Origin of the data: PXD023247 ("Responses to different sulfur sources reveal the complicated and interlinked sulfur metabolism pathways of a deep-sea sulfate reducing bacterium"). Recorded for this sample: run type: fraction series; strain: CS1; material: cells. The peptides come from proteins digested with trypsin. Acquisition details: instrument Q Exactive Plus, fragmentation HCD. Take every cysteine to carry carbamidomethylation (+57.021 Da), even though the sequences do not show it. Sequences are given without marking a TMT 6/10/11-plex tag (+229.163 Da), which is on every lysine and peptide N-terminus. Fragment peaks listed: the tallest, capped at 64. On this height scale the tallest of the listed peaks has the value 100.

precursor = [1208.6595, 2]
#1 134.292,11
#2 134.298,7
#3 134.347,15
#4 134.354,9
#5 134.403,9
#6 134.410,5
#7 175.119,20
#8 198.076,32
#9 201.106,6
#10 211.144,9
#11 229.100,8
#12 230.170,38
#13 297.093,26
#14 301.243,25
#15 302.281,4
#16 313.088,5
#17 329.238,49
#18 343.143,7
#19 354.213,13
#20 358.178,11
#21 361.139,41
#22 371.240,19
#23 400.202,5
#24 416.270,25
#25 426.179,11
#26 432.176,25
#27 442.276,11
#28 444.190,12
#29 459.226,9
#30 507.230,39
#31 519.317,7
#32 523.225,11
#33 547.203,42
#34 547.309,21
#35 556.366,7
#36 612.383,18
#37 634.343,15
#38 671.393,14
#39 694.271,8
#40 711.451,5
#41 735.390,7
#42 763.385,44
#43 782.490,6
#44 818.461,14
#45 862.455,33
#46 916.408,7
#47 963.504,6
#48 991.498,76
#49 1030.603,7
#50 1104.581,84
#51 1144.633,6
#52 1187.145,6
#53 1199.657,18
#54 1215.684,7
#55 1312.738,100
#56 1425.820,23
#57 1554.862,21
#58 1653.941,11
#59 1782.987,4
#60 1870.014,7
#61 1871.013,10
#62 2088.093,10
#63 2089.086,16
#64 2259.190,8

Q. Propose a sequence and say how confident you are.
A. VSMSEVELPGQTFAVGLAPVR - 0.99

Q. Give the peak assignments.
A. 175.119 is y1, 211.144 is LP internal, 230.170 is cleaved tag, 301.243 is a1, 329.238 is b1, 354.213 is y3-NH3, 371.240 is y3, 416.270 is b2, 442.276 is y4, 519.317 is a3, 547.309 is b3, 612.383 is y6, 634.343 is b4, 711.451 is y7, 735.390 is a5, 763.385 is b5, 782.490 is y8, 818.461 is y16-H2O 2+, 862.455 is b6, 963.504 is a7, 991.498 is b7, 1030.603 is y10, 1104.581 is b8, 1199.657 is precursor-H2O 2+, 1215.684 is y12, 1312.738 is y13, 1425.820 is y14, 1554.862 is y15, 1653.941 is y16, 1782.987 is y17, 1870.014 is y18, 1871.013 is y18 iso1, 2088.093 is y20, 2089.086 is y20 iso1

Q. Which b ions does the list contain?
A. b1, b2, b3, b4, b5, b6, b7 and b8.

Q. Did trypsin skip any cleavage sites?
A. No site was missed.

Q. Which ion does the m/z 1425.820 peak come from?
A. The ion y14 accounts for m/z 1425.820: the last 14 residues (LPGQTFAVGLAPVR), charge 1+.